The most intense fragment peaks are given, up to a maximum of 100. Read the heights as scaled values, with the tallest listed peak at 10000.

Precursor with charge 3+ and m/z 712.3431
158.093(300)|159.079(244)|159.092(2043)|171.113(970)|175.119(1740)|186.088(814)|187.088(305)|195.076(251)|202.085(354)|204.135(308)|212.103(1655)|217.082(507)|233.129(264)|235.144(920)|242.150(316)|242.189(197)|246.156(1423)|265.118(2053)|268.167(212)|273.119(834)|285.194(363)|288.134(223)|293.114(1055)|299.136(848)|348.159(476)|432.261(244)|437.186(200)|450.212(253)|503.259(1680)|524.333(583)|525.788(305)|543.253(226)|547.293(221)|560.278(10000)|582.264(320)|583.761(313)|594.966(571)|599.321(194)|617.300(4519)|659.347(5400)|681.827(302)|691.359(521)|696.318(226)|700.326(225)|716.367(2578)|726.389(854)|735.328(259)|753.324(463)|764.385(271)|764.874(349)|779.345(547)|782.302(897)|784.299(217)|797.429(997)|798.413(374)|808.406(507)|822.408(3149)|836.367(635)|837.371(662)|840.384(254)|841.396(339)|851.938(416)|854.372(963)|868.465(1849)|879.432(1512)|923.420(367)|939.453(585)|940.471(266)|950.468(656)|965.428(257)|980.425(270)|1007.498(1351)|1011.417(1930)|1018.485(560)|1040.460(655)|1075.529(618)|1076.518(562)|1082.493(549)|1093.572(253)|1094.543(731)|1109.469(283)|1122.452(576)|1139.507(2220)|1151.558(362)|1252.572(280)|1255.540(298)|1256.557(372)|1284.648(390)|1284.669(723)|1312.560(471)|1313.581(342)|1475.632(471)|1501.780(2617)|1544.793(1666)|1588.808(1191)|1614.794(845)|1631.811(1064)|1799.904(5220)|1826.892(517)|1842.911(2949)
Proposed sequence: YEPNSPYSASK(+43.01)AASDHLVR [high]
Modified residues: carbamylation on K11
Molecular formula: C92H139N27O32
Bond coverage: 10 of 18
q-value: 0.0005
Assigned peaks: y1-NH3 at 158.093 | y1 at 175.119 | a2 at 265.118 | b2 at 293.114 | y4 at 524.333 | y11²⁺ at 599.321 | b13-H2O²⁺ at 696.318 | y6 at 726.389 | y14-NH3²⁺ at 764.385 | y7 at 797.429 | y8 at 868.465 | y12 at 1284.669 | y14 at 1544.793 | y15-NH3 at 1614.794 | y15 at 1631.811 | y17 at 1842.911

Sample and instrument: The analysed material came from Pseudomonas aeruginosa BWHPSA046. The sample: strain: PAO1; material: total cell lysate; extract: streptavidin enrichment of desthiobiotin-clicked proteins. The protease used was trypsin. Acquisition was done on Q Exactive Plus. Fragment m/z values are singly charged equivalents where a charge could be assigned, and as recorded otherwise.